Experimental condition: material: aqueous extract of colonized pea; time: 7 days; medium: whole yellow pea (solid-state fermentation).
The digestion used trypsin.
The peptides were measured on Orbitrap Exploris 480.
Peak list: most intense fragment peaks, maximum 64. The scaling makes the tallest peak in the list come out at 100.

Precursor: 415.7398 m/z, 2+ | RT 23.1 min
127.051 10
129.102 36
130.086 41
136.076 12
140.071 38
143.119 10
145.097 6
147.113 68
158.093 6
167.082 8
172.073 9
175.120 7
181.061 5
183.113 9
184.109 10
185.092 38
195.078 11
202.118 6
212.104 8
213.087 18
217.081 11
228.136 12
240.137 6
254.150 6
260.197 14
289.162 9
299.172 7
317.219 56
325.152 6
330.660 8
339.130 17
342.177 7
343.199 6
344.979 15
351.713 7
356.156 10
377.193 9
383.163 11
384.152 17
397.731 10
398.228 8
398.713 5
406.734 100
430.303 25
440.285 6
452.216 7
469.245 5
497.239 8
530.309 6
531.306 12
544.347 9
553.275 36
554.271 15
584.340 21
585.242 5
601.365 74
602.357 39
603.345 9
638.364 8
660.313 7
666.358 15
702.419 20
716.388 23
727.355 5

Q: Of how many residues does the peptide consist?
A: 8 residues in total.

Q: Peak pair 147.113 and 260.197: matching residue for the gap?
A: A gap of 113.084 fits leucine or isoleucine (L/I), residue mass 113.084.

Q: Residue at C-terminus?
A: Lysine (K).

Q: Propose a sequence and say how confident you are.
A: QTGNIGIK (almost certain, 99%)

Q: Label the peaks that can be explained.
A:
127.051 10 none
129.102 36 y1-H2O
130.086 41 y1-NH3
136.076 12 none
140.071 38 none
143.119 10 none
145.097 6 none
147.113 68 y1
158.093 6 none
167.082 8 none
172.073 9 internal-GN
175.120 7 none
181.061 5 none
183.113 9 none
184.109 10 none
185.092 38 none
195.078 11 none
202.118 6 a2
212.104 8 b2-H2O
213.087 18 b2-NH3
217.081 11 none
228.136 12 internal-NI
240.137 6 none
254.150 6 none
260.197 14 y2
289.162 9 none
299.172 7 none
317.219 56 y3
325.152 6 none
330.660 8 none
339.130 17 none
342.177 7 internal-GNIG
343.199 6 y7-NH3^2+
344.979 15 none
351.713 7 y7^2+
356.156 10 none
377.193 9 none
383.163 11 b4-H2O
384.152 17 b4-NH3
397.731 10 none
398.228 8 none
398.713 5 none
406.734 100 precursor-H2O^2+
430.303 25 y4
440.285 6 none
452.216 7 none
469.245 5 none
497.239 8 b5-NH3
530.309 6 none
531.306 12 none
544.347 9 y5
553.275 36 b6-H2O
554.271 15 none
584.340 21 y6-NH3
585.242 5 none
601.365 74 y6
602.357 39 none
603.345 9 none
638.364 8 none
660.313 7 none
666.358 15 b7-H2O
702.419 20 y7
716.388 23 none
727.355 5 none

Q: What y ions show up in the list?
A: y1, y2, y3, y4, y5, y6 and y7.